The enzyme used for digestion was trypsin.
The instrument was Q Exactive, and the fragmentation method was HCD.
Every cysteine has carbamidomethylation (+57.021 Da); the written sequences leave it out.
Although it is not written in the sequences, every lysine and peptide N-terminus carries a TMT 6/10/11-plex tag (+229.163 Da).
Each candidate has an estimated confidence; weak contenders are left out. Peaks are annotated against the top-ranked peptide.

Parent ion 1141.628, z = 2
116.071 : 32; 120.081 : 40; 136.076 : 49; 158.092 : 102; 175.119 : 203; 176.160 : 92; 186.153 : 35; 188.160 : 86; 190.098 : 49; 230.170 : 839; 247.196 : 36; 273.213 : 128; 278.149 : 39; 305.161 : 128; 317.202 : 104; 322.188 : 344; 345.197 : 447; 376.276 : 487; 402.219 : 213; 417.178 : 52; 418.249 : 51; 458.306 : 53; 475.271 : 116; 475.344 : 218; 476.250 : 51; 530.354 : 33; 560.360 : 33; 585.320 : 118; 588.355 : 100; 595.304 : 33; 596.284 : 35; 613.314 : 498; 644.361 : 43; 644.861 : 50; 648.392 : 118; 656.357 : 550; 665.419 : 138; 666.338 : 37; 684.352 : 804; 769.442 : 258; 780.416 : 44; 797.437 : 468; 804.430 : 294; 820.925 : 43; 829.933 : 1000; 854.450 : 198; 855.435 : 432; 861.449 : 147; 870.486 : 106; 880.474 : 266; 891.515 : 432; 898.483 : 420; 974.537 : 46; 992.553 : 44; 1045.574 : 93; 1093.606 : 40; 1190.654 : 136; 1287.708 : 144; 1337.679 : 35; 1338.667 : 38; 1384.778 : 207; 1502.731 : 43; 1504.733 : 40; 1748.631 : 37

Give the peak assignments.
[(376.276, "y1"), (475.344, "y2"), (665.419, "y3"), (891.515, "y5"), (992.553, "y6"), (1093.606, "y7"), (1190.654, "y8"), (1287.708, "y9"), (644.361, "y9++"), (1384.778, "y10"), (345.197, "b1"), (402.219, "b2"), (613.314, "b4"), (684.352, "b5"), (797.437, "b6"), (898.483, "b7"), (648.392, "y3-NH3"), (595.304, "b4-H2O"), (596.284, "b4-NH3"), (666.338, "b5-H2O"), (780.416, "b6-NH3"), (880.474, "b7-H2O"), (317.202, "a1"), (585.320, "a4"), (656.357, "a5"), (769.442, "a6"), (870.486, "a7"), (417.178, "internal-PEW[Trp->Kynurenin]"), (230.170, "cleaved tag"), (644.861, "y9++ isotope")]

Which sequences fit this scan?
  DGPNALTPPPTTPEW[Trp->Kynurenin]VK	90%

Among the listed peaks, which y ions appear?
y1, y2, y3, y5, y6, y7, y8, y9 and y10.

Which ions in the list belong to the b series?
b1, b2, b4, b5, b6 and b7.

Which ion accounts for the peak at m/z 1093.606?
The signal at m/z 1093.606 is annotated y7: the last 7 residues (TTPEWVK), charge 1+.

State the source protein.
Sodium/potassium-transporting ATPase subunit alpha-1 (Atp1a1, Q8VDN2), residues 75 to 91 (shared; other genes: 2).